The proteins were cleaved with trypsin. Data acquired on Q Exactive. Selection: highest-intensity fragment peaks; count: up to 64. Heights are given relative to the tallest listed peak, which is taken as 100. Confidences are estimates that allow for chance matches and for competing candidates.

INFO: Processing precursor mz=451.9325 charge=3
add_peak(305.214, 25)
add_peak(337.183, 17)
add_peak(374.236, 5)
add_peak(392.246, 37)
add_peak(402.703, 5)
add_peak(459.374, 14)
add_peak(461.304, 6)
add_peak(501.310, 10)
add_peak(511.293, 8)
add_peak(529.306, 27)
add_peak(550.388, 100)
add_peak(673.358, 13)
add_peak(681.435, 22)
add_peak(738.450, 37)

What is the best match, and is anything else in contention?
(tmtpro)-SHSGMVK(tmtpro) (confidence 99%)

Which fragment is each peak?
| m/z | ion |
|---|---|
| 550.388 | y2 |
| 681.435 | y3 |
| 738.450 | y4 |
| 392.246 | b1 |
| 529.306 | b2 |
| 673.358 | b4 |
| 337.183 | b4^2 |
| 402.703 | b5^2 |
| 511.293 | b2-H2O |
| 501.310 | a2 |
| 305.214 | whole tag |

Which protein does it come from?
Golgi-resident adenosine 3',5'-bisphosphate 3'-phosphatase (BPNT2, Q9NX62), residues 244 to 250.